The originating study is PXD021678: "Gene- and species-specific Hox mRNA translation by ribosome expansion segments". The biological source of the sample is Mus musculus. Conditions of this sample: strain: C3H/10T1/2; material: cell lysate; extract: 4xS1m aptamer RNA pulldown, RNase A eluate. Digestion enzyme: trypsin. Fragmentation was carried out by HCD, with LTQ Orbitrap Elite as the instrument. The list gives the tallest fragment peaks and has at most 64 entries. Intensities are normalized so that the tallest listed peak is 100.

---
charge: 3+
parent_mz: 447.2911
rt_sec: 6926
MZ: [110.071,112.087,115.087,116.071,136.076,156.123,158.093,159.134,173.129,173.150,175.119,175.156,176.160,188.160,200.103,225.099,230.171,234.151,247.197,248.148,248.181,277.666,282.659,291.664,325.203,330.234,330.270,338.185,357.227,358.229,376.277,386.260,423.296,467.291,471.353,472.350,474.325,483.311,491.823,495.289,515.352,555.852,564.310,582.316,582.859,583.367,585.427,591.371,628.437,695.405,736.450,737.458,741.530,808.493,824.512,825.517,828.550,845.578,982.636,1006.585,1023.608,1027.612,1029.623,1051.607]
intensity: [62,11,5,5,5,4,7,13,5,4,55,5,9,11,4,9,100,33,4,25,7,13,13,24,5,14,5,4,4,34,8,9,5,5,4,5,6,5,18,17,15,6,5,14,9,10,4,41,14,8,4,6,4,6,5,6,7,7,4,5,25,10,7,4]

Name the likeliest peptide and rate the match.
[TMT6plex]-QHSLLK[TMT6plex]R [0.99]

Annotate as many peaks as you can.
ion	m/z
y1 +R	175.119
y5	845.578
y5²⁺	423.296
y6 +H	982.636
y6²⁺	491.823
b1 +[TMT6plex]-Q	358.229
b2 +H	495.289
b2²⁺	248.148
b3 +S	582.316
b3²⁺	291.664
b4 +L	695.405
b5 +L	808.493
y1-NH3	158.093
y2-NH3	515.352
y3-NH3	628.437
y5-NH3	828.550
y6-NH3²⁺	483.311
b3-H2O	564.310
b3-H2O²⁺	282.659
a1	330.234
a2	467.291
int HS	225.099
int HSL	338.185
int LK[TMT6plex]	471.353
imm(H)	110.071
imm(R-NH3)	112.087
cleaved tag	230.171